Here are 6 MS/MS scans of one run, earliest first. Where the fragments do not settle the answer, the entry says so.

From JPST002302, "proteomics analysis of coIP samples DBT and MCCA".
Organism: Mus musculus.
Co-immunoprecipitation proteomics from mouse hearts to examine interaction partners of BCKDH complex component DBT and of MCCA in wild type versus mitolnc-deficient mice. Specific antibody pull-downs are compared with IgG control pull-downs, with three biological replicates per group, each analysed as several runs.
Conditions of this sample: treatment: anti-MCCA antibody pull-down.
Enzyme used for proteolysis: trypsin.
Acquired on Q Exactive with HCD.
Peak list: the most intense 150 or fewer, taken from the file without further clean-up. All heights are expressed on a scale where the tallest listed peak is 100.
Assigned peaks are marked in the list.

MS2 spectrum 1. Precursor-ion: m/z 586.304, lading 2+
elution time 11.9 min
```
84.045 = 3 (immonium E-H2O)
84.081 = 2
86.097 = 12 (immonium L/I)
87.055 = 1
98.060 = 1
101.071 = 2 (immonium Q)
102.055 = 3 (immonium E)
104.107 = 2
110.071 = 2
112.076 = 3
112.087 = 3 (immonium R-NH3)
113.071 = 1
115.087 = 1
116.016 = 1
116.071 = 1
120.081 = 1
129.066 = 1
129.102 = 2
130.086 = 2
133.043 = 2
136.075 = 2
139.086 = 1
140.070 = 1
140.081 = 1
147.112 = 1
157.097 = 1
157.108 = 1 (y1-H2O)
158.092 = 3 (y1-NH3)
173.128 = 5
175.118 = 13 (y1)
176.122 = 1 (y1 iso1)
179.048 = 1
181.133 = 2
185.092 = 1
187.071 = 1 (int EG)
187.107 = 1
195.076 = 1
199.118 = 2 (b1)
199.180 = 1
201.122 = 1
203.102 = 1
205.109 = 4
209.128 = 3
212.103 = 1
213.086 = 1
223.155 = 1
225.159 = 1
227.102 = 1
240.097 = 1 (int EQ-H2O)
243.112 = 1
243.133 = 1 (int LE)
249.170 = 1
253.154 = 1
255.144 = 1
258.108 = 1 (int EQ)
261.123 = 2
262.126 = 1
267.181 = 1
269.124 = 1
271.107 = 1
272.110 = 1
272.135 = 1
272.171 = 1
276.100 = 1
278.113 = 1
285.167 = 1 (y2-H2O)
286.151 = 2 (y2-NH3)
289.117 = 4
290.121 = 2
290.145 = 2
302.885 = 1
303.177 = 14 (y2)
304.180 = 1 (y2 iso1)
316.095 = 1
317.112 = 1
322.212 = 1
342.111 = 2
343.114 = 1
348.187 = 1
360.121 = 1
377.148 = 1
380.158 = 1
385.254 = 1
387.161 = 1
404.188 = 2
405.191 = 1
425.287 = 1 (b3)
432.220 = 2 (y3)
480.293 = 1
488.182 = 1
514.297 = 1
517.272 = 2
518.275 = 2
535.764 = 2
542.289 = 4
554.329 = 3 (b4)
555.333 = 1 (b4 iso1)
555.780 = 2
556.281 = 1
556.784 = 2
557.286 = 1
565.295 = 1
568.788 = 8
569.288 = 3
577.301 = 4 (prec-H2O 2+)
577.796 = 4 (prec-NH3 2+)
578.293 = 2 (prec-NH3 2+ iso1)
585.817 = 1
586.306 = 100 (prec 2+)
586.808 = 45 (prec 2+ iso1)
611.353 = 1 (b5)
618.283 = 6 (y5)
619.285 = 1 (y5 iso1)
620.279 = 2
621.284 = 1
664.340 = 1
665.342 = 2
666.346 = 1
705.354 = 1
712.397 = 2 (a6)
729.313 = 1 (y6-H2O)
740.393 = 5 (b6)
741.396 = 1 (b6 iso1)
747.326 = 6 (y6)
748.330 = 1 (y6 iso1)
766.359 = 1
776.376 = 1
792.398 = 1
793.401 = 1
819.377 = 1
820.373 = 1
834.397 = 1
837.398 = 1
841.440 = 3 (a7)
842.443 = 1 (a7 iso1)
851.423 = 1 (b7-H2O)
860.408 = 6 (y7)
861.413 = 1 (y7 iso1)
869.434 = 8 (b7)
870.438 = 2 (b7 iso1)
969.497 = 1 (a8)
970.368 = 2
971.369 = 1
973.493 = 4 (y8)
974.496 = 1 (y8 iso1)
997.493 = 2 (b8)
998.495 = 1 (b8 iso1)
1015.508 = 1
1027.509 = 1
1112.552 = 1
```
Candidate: (ac)-RLLEGEEQR
Conf.: 90%

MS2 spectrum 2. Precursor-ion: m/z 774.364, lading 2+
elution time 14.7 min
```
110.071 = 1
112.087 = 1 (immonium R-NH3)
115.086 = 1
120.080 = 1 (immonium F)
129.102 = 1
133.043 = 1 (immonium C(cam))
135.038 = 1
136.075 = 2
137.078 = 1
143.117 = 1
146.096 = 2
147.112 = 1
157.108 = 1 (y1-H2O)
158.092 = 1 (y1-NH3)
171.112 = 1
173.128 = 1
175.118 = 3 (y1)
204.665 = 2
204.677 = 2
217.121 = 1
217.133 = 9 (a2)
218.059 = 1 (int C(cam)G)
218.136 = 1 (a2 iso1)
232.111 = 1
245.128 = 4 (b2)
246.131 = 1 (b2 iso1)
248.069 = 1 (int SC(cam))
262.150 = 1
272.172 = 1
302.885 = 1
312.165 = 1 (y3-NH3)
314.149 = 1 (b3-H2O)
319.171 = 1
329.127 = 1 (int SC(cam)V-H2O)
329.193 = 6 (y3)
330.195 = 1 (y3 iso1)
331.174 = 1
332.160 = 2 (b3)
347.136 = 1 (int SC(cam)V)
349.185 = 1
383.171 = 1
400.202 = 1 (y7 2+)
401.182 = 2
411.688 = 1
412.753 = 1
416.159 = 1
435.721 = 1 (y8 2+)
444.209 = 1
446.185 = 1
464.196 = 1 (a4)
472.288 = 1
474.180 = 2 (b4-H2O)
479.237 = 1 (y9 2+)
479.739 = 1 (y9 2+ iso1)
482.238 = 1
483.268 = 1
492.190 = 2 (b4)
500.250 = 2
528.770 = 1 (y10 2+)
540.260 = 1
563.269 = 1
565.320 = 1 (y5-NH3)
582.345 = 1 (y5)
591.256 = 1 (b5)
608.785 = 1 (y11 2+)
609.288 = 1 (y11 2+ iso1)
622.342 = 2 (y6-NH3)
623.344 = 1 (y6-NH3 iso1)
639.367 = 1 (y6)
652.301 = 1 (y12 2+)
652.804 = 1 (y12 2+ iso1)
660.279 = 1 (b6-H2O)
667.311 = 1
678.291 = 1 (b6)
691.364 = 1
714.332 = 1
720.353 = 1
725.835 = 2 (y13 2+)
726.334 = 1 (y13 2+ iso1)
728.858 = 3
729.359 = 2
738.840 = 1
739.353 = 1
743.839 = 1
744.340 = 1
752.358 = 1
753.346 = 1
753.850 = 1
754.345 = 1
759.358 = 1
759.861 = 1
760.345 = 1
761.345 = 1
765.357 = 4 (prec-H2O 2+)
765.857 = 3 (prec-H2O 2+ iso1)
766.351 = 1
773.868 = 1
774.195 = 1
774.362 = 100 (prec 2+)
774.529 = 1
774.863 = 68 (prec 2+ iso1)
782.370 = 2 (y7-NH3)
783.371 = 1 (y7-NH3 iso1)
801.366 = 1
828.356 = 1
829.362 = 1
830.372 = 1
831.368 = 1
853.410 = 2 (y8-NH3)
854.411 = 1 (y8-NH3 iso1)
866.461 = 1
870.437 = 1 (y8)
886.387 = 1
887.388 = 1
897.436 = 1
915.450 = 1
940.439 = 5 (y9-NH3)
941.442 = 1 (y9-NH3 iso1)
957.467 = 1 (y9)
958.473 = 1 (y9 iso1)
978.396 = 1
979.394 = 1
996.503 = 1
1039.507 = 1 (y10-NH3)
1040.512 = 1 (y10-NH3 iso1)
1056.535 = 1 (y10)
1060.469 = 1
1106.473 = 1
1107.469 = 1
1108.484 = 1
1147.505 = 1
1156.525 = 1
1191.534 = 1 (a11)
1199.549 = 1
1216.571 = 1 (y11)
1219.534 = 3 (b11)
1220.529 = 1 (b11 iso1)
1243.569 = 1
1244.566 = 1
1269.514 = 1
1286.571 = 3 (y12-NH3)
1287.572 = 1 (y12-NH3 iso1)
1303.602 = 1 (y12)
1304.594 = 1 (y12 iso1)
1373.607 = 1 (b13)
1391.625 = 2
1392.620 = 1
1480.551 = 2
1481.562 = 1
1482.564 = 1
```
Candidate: (+26)-AFSC(cam)VSAC(cam)GPRPGR
Conf.: 85%
Not ruled out: something else, probability 15%

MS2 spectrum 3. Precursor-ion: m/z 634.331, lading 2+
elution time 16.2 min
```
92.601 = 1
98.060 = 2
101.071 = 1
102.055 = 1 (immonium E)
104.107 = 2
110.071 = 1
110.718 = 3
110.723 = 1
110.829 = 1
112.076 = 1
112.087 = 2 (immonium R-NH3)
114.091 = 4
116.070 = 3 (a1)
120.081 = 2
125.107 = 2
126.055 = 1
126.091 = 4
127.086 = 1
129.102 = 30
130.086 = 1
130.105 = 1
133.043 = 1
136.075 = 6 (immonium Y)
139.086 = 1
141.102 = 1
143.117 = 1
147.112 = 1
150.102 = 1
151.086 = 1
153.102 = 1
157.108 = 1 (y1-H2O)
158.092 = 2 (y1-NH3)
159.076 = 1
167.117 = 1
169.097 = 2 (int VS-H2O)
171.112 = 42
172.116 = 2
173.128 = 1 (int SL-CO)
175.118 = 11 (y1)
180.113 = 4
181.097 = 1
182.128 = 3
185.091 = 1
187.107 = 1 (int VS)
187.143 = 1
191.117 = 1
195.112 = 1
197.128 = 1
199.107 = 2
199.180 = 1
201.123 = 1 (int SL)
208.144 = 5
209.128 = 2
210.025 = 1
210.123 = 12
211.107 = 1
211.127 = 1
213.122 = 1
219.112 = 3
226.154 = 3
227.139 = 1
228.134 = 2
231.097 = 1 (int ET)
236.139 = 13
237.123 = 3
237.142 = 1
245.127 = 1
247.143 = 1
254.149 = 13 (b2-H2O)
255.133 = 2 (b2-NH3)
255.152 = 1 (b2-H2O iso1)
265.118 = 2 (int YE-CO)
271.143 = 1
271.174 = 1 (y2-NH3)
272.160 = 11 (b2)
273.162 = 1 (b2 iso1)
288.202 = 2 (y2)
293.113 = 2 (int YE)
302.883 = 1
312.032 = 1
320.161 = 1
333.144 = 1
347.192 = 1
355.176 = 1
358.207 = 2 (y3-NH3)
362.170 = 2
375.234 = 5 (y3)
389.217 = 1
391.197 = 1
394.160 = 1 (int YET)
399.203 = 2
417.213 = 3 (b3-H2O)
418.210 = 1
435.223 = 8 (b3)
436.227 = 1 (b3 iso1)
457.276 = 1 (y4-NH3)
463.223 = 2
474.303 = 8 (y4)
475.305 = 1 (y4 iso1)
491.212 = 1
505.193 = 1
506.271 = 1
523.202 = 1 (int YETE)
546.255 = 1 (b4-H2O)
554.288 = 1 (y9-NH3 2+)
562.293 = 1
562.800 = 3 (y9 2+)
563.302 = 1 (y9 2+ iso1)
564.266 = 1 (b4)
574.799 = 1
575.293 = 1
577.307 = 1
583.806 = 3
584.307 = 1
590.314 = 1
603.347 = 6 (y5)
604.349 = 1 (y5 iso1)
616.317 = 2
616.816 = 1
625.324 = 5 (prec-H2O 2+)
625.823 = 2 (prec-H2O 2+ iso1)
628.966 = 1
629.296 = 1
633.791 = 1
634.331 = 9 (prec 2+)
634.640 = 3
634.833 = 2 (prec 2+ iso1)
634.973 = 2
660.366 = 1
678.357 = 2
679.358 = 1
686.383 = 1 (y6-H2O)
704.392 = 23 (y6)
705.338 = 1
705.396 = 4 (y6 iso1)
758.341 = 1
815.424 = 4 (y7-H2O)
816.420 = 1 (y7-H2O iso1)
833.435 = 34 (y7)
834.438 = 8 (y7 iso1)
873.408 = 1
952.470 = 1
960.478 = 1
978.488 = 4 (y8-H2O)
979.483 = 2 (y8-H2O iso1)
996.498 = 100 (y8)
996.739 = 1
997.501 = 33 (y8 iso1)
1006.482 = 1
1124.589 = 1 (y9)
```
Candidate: (ac)-TKYETEVSLR
Conf.: 80%
Not ruled out: TK(ac)YETEVSLR, probability 10%
The site of the modification is ambiguous.

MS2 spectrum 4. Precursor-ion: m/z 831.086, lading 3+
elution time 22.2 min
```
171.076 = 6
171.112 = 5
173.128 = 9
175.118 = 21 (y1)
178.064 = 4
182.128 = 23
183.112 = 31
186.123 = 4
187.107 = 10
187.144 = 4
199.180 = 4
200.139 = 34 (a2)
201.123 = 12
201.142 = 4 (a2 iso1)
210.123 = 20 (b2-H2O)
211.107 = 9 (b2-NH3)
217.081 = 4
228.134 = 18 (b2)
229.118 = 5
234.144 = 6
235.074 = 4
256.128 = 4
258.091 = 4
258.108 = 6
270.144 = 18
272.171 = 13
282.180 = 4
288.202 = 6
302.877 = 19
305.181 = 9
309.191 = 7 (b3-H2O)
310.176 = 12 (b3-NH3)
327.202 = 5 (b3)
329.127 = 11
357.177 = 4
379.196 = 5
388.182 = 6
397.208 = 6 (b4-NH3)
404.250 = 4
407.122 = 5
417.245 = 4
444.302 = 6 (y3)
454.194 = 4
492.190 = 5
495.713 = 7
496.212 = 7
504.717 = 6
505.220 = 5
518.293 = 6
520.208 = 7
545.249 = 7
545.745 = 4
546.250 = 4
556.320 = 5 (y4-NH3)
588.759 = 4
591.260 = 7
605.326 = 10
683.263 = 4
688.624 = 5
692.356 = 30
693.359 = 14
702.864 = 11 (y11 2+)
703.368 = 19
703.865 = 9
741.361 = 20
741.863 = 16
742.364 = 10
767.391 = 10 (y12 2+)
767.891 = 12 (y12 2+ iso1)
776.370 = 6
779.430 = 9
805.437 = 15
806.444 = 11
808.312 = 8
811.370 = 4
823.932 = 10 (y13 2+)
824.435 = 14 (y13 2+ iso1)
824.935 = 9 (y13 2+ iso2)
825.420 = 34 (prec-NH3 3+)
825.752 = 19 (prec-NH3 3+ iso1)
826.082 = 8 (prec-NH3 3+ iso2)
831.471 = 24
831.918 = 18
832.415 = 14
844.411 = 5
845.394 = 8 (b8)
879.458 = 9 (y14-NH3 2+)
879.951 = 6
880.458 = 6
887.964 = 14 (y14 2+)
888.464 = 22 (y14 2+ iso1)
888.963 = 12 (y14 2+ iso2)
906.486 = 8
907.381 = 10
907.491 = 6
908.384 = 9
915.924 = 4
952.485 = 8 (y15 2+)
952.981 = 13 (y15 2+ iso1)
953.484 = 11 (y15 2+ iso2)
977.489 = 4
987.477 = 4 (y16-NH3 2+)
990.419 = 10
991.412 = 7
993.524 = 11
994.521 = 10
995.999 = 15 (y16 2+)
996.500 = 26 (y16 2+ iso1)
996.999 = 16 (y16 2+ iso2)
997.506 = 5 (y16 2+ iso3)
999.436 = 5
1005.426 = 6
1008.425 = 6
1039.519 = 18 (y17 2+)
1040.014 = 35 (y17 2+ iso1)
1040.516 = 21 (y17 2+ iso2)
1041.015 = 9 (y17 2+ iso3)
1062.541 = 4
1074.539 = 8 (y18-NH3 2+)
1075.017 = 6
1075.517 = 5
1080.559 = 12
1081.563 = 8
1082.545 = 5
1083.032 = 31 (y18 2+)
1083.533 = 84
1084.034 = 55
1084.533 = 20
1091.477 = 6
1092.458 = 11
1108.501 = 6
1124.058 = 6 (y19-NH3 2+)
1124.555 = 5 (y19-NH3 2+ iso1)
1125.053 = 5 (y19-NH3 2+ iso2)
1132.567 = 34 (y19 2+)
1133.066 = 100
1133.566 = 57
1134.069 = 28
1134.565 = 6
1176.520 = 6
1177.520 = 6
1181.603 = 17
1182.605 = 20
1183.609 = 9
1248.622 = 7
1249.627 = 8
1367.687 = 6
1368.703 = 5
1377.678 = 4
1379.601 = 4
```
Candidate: QVVSSSEQLQ(deam)SC(cam)QTEIIELRR
Conf.: 55%
Not ruled out: QVVSSSEQLQSC(cam)Q(deam)TEIIELRR, probability 40%
The site of the modification is ambiguous.

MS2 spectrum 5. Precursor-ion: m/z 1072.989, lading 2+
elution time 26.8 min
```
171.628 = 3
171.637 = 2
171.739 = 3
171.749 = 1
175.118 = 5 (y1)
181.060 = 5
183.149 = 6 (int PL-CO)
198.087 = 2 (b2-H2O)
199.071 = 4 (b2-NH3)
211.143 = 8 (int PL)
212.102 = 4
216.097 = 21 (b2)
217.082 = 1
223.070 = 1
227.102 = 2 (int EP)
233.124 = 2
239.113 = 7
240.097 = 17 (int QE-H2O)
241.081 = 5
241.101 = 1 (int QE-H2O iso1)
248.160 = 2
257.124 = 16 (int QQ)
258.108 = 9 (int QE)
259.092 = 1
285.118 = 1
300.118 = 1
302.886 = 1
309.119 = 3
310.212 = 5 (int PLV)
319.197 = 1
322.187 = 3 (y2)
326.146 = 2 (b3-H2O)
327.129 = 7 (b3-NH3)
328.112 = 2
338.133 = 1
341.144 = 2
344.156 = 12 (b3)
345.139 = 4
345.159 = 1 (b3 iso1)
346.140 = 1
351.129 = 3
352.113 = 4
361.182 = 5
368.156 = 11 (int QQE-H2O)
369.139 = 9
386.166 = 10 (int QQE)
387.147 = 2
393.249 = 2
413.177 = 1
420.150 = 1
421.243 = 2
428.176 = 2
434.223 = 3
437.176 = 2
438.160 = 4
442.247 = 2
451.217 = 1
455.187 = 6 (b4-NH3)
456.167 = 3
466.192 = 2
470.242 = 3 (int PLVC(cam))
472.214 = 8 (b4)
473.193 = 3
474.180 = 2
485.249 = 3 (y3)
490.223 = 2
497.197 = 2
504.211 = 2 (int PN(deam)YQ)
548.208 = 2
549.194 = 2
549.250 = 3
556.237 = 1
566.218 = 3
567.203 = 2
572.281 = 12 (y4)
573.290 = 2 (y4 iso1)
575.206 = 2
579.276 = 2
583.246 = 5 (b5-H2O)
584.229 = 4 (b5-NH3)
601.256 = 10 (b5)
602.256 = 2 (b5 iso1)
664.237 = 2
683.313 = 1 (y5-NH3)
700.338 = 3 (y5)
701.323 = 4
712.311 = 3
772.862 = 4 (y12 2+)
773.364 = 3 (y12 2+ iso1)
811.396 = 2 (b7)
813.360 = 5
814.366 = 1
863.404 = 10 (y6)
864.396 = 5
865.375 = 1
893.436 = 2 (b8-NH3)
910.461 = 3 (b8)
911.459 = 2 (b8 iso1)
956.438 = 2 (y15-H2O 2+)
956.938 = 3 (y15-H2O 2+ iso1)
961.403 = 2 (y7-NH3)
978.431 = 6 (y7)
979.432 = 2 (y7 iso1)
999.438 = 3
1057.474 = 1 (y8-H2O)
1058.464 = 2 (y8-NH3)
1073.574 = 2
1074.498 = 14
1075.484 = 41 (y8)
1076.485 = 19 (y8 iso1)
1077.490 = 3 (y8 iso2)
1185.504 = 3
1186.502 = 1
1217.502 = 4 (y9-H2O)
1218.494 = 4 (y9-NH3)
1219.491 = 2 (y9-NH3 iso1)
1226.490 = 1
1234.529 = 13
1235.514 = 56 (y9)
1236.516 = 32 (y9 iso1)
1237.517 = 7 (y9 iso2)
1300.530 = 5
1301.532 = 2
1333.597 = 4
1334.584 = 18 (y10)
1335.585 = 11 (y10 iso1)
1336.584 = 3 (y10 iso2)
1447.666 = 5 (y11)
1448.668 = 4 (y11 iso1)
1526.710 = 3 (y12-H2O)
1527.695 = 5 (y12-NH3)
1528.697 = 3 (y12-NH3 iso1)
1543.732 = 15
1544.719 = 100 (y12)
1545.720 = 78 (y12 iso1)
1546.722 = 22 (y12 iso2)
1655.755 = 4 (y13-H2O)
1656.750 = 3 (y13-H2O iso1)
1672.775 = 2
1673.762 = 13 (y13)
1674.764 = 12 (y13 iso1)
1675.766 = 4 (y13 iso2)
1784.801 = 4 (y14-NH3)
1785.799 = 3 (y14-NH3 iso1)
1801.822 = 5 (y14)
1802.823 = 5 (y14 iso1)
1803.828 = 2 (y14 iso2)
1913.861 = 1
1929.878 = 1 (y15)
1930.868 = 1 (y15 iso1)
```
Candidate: SQQQEPLVC(cam)PN(deam)YQSYFR
Conf.: 55%
Not ruled out: SQQQEPLVC(cam)PNYQ(deam)SYFR, probability 40%
The site of the modification is ambiguous.

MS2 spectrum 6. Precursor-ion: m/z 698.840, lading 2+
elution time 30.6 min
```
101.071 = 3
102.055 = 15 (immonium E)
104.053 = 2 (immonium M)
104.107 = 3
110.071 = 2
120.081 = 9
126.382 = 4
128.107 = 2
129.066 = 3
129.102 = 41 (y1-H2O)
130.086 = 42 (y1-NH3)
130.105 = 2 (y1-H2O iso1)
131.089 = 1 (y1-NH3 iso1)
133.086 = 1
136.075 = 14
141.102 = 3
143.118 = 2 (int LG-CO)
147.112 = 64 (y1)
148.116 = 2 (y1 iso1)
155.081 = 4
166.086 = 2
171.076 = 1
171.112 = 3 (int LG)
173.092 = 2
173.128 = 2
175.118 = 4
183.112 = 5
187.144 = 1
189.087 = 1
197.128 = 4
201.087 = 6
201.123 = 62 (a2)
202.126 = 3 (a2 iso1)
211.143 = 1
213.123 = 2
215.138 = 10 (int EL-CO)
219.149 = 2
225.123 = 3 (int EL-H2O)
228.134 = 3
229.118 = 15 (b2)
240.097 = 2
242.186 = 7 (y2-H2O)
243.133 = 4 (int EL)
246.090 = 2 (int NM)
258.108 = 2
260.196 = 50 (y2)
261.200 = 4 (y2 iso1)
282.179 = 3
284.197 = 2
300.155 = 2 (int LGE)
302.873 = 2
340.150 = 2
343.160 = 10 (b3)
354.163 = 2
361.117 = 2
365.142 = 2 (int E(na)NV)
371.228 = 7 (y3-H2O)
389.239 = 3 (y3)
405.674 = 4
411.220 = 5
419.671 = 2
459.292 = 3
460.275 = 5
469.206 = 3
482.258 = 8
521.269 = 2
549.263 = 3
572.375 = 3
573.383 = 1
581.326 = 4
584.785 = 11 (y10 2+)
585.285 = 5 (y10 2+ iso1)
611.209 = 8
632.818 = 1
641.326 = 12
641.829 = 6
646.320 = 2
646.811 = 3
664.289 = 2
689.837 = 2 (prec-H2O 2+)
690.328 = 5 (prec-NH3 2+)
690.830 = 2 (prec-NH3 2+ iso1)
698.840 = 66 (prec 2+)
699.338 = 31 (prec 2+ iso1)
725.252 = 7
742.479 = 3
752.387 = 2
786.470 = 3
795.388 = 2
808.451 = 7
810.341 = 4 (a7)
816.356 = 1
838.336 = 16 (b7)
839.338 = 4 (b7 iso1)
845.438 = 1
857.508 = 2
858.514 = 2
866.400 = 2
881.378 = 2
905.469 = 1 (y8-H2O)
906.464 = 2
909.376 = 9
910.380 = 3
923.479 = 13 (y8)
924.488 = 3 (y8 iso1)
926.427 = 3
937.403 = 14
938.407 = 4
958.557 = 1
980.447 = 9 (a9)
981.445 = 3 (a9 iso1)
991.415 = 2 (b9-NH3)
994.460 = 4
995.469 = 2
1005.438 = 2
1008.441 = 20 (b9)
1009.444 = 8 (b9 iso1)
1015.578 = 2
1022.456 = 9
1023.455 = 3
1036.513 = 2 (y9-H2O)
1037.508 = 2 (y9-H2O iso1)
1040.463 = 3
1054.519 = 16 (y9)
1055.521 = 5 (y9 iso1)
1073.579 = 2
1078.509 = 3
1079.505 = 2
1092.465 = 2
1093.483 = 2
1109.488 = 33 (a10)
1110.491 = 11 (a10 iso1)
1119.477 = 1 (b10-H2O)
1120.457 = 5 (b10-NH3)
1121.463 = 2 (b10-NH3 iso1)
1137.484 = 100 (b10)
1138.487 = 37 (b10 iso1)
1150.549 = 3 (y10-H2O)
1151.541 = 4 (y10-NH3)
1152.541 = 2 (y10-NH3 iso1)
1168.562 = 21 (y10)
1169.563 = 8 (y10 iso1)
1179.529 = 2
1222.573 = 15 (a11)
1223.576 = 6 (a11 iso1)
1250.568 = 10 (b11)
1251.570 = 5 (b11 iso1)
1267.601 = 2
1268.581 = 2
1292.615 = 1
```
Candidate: VENMENVLGELK + a sodium ion in place of a proton (+21.982 Da) (site open)
Conf.: 65%
Not ruled out: VEMNENVLGELK plus a sodium ion in place of a proton (+21.982 Da), site not determined, probability 10%; something else, probability 25%
Two adjacent residues could be the other way round.